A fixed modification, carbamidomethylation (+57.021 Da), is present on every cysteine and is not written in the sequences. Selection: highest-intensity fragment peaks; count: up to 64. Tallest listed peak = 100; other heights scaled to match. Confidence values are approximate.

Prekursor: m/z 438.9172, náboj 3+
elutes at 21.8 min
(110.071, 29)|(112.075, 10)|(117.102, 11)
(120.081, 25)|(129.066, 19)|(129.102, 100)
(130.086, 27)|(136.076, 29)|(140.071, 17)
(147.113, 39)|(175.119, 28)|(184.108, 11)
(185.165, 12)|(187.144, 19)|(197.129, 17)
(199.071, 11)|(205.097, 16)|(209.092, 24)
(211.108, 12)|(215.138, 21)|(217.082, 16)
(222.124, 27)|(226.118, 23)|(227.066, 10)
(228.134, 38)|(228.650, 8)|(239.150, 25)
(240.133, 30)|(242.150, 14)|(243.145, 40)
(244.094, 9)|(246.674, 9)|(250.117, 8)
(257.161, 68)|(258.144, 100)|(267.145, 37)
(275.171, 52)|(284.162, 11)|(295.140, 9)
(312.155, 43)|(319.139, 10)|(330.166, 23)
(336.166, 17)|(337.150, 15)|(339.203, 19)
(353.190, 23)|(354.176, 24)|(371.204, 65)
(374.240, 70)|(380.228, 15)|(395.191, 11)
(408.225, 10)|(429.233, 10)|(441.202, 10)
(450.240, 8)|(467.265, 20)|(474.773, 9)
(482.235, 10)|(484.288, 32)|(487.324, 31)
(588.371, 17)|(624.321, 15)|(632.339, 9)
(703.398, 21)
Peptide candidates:
1) NKQLQDTLVQK, 99%
Chemical formula: C56H99N17O19
Precursor mass error: -0.4 ppm
Cleavages seen: 9 of 10
Neutral mass: 1313.730 Da
Marked peaks: 258.14 -> y2-17 | 129.10 -> y1-18 | 374.24 -> y3 | 257.16 -> y2-18 | 371.20 -> b3 | 275.17 -> y2 | 312.16 -> internal-DTL-18 | 243.15 -> b2 | 147.11 -> y1 | 484.29 -> b4 | 487.32 -> y4 | 130.09 -> y1-17 | 354.18 -> b3-17 | 330.17 -> internal-DTL | 226.12 -> b2-17 | 353.19 -> b3-18 | 703.40 -> y6 | 467.27 -> b4-17 | 588.37 -> y5 | 429.23 -> internal-DTLV

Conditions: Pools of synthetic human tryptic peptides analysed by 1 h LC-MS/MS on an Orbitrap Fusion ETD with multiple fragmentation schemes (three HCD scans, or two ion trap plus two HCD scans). The spectra were recorded with HCD fragmentation. No biological sample was used; the peptides were synthesised.